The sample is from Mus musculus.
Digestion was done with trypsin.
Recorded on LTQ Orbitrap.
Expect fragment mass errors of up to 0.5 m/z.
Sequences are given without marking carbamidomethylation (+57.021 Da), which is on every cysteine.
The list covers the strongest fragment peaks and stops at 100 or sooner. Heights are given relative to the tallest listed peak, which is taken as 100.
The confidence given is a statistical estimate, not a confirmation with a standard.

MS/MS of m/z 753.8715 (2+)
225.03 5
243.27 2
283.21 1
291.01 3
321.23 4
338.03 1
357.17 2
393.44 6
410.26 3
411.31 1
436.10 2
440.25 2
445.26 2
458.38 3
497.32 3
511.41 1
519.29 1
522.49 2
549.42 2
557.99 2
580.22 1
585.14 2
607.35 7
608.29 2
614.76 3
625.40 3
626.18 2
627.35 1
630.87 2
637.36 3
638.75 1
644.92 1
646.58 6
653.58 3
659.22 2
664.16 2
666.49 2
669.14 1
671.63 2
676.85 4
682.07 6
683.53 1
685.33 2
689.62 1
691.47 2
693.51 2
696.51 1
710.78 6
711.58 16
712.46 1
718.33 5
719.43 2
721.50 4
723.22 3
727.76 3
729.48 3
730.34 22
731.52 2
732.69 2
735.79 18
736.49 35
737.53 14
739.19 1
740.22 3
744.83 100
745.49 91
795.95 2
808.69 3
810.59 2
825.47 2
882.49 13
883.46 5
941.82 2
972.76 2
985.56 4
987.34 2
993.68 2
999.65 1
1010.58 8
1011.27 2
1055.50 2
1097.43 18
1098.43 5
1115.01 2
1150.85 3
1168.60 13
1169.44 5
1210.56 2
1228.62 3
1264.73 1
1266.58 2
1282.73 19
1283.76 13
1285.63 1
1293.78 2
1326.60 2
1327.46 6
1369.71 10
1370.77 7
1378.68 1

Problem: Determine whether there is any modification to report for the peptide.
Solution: Yes - a heavy SILAC label on R13.

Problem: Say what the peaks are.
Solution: y3 +IVR[Label:13C(6)] 393.44, y4 +E 522.49, y7 +SLC 882.49, y8 +Q 1010.58, y10 +AS 1168.60, y11 +N 1282.73, y12 +S 1369.71, y12++ 685.33, b2 +HS 225.03, b4 +NA 410.26, b5 +S 497.32, b6 +Q 625.40, b9 +SLC 985.56, b12 +EIV 1326.60, b3-H2O 321.23, b6-H2O 607.35, b10-NH3 or y9 1097.43, parent-H2O++ 744.83, y7 isotope 883.46, y10 isotope 1169.44, y11 isotope 1283.76, y12 isotope 1370.77

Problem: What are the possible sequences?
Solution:
* HSNASQSLCEIVR[Label:13C(6)], secure

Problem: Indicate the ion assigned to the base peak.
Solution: The peak at m/z 744.83 comes from parent-H2O++, that is, the whole peptide after loss of water.